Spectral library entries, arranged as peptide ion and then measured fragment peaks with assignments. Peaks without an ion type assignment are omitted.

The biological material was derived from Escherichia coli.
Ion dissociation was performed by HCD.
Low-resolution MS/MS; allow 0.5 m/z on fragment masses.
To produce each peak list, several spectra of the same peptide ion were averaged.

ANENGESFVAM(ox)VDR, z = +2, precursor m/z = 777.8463
(297.17 14) (b3-H2O)
(298.16 20) (b3-NH3)
(389.27 14) (y3)
(429.23 100) (b4)
(430.32 21) (b4+i)
(536.37 15) (y4)
(587.29 15) (a6)
(607.26 53) (y5)
(608.29 14) (y5+i)
(702.42 21) (b7)
(706.40 36) (y6)
(853.49 32) (y7)
(940.56 42) (y8)
(941.48 14) (y8+i)
(1126.67 24) (y10)
(1127.73 15) (y10+i)
(1240.59 23) (y11)
(1241.67 14) (y11+i)
Estimated confidence: 99%